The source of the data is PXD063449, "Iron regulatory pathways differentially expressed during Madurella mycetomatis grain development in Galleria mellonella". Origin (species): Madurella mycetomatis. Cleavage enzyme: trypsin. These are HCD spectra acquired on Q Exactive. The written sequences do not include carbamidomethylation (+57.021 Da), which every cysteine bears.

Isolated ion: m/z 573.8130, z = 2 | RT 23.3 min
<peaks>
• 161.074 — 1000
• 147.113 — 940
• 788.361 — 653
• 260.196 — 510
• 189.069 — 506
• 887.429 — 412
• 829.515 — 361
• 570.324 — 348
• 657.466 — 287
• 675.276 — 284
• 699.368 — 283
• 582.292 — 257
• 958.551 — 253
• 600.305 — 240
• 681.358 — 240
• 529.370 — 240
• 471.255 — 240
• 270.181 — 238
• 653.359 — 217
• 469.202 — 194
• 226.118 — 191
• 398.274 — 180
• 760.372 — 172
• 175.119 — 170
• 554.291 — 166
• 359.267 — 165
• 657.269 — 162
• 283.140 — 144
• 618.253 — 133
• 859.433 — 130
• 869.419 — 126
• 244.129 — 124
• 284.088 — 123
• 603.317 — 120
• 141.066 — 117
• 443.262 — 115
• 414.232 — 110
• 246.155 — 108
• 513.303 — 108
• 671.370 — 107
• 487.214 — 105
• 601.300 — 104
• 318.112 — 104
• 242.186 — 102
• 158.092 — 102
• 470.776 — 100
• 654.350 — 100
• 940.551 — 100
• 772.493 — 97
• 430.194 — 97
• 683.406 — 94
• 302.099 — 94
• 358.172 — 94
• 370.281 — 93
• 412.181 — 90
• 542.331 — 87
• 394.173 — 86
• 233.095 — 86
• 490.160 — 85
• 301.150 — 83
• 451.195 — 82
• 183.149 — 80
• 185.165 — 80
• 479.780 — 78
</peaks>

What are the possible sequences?
- GMEGDKGLVIK [99%]

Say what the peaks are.
  147.113 y1
  260.196 y2
  359.267 y3
  529.370 y5
  657.466 y6
  772.493 y7
  829.515 y8
  958.551 y9
  479.780 y9(2+)
  189.069 b2
  318.112 b3
  490.160 b5
  618.253 b6
  675.276 b7
  788.361 b8
  887.429 b9
  242.186 y2-H2O
  940.551 y9-H2O
  470.776 y9-H2O(2+)
  657.269 b7-H2O
  869.419 b9-H2O
  161.074 a2
  859.433 a9
  244.129 int DK
  270.181 int GLV
  284.088 int EGD-H2O
  301.150 int GDK
  302.099 int EGD
  358.172 int GDKG
  398.274 int KGLV
  414.232 int DKGL
  430.194 int EGDK

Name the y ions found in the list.
y1, y2, y3, y5, y6, y7, y8 and y9.

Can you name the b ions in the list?
b2, b3, b5, b6, b7, b8 and b9.

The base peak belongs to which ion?
The peak at m/z 161.074 belongs to a2, i.e. the first 2 residues (GM), charge 1+, minus CO.

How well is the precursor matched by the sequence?
The computed m/z is 573.8130; the error is therefore 0.0 ppm.